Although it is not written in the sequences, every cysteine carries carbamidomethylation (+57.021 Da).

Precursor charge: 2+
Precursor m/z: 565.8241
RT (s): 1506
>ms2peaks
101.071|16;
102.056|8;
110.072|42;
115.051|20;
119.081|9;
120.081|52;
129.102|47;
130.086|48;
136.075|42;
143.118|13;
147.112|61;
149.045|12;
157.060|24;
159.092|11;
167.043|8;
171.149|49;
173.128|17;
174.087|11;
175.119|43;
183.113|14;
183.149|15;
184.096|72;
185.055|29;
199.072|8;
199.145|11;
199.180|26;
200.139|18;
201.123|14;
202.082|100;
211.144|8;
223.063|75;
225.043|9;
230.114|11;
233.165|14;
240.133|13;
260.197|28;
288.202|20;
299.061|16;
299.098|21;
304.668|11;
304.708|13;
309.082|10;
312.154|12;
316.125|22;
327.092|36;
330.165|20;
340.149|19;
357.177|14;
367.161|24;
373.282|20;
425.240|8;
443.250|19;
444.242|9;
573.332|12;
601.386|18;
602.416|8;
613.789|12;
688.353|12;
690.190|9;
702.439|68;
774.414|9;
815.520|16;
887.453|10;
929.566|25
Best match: SNNITK[Succinyl]LLK
Assignment confidence: 0.90
Modifications: succinylation on K6
Molecular formula: C49H87N13O17
Theoretical neutral mass: 1129.6343 Da
Precursor error: -0.6 ppm
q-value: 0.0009
Organism: Mus musculus
Precursor neutral mass: 1129.634 Da
Cleavage: one end was not made by the enzyme
Annotated peaks:
129.102,y1-H2O
130.086,y1-NH3
147.112,y1
174.087,a2
185.055,b2-NH3
202.082,b2
260.197,y2
299.098,b3-NH3
316.125,b3
373.282,y3
425.240,int. ITK[Succinyl]-H2O
443.250,int. ITK[Succinyl]
601.386,y4
702.439,y5
815.520,y6
929.566,y7

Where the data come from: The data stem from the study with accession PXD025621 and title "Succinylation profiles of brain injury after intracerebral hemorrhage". The sample derives from Mus musculus. Experimental condition: strain: C57BL/6; material: brain tissue; treatment: sham (saline injection); time: 3 days after surgery; extract: succinyllysine-enriched peptides. Digestion of the proteins employed trypsin. Peptides were fragmented with HCD and the spectra were recorded on Q Exactive HF.